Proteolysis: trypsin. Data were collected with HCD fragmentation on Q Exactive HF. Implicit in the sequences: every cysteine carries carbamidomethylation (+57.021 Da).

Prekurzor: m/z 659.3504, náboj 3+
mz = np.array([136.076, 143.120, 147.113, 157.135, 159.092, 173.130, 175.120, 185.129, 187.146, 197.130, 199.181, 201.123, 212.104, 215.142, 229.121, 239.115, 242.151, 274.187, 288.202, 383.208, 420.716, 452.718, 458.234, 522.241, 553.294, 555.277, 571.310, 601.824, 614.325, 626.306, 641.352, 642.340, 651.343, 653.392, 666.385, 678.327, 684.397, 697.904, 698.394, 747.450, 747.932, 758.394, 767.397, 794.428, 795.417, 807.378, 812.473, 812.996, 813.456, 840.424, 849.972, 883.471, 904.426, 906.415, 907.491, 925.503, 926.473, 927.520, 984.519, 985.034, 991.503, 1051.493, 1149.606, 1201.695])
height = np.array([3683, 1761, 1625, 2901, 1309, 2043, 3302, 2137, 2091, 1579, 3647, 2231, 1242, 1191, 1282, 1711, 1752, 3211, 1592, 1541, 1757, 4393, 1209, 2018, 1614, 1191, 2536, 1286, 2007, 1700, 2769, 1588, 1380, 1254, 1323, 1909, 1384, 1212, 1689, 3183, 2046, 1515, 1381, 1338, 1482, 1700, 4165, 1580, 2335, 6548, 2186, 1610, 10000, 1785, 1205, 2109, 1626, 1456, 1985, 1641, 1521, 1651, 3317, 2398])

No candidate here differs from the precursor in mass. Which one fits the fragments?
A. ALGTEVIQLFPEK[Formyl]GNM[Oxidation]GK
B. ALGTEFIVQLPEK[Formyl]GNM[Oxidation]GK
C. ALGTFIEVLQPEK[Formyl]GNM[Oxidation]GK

Candidate A: ALGTEVIQLFPEK[Formyl]GNM[Oxidation]GK. Matching b and y ions: 11 for A, 8 for B and 8 for C.

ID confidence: 0.85
Peak assignments: 147.113 [y1+] | 522.241 [y5+] | 678.327 [y6+] | 807.378 [y7+] | 904.426 [y8+] | 452.718 [y8++] | 1051.493 [y9+] | 185.129 [b2+] | 242.151 [b3+] | 571.310 [b6+] | 684.397 [b7+] | 614.325 [y6-CH4SO+] | 840.424 [y8-CH4SO+] | 420.716 [y8-CH4SO++] | 553.294 [b6-H2O+] | 666.385 [b7-H2O+] | 157.135 [a2+]